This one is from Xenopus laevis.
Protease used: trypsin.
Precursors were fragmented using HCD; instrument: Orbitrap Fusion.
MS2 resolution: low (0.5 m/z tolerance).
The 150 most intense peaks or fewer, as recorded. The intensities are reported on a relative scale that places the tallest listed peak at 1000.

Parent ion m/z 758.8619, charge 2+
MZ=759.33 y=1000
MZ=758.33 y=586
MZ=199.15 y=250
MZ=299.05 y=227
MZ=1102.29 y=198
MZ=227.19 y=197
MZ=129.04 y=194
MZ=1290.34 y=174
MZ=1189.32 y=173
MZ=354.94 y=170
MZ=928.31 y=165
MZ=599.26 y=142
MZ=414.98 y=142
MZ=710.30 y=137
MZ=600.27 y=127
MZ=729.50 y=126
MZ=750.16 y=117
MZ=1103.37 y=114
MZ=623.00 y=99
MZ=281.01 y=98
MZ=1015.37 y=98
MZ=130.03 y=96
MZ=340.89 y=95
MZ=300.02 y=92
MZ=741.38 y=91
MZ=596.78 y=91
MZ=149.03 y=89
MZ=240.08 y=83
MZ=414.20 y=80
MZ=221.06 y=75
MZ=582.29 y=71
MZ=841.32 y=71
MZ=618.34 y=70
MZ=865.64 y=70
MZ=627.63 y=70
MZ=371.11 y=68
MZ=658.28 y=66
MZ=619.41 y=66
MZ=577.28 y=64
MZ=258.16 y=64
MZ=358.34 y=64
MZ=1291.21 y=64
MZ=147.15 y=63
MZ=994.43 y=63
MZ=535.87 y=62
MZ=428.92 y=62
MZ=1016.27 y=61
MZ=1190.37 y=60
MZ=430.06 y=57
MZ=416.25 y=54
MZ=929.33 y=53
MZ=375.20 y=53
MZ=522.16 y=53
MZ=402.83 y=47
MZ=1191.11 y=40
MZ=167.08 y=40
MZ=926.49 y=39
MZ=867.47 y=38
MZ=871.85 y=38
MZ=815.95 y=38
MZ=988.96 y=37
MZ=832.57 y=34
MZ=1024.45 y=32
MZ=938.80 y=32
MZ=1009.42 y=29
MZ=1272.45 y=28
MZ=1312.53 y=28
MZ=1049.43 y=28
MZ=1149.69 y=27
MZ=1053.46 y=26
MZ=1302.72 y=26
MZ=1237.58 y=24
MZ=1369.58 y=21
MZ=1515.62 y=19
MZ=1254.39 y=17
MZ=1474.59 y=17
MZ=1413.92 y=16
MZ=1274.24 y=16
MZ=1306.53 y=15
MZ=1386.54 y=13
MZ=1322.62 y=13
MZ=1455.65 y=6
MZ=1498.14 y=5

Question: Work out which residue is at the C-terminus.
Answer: K = lysine.

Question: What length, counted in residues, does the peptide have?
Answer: 15 residues.

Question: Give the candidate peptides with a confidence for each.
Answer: LLTSSSSMSTSNSSK
ID confidence: 0.99

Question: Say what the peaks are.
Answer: a2 (199.15); y11 (1102.29); b2 (227.19); y1-H2O (129.04); y13 (1290.34); y12 (1189.32); y9 (928.31); b4 (414.98); y7 (710.30); y11 13C (1103.37); y6 (623.00); y10 (1015.37); y8 (841.32); b7-H2O (658.28); y13 13C (1291.21); y1 (147.15); y10 13C (1016.27); y12 13C (1190.37); y9 13C (929.33); y5 (522.16); y13-H2O (1272.45); y14-NH3 (1386.54)

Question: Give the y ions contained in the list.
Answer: y1, y5, y6, y7, y8, y9, y10, y11, y12 and y13.

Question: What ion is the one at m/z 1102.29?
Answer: At m/z 1102.29: y11, corresponding to the last 11 residues (SSSMSTSNSSK), charge 1+.

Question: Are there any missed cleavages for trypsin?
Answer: There are none.

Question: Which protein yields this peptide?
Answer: Zinc finger RNA-binding protein (zfr, Q6GPM1), residues 453 to 467.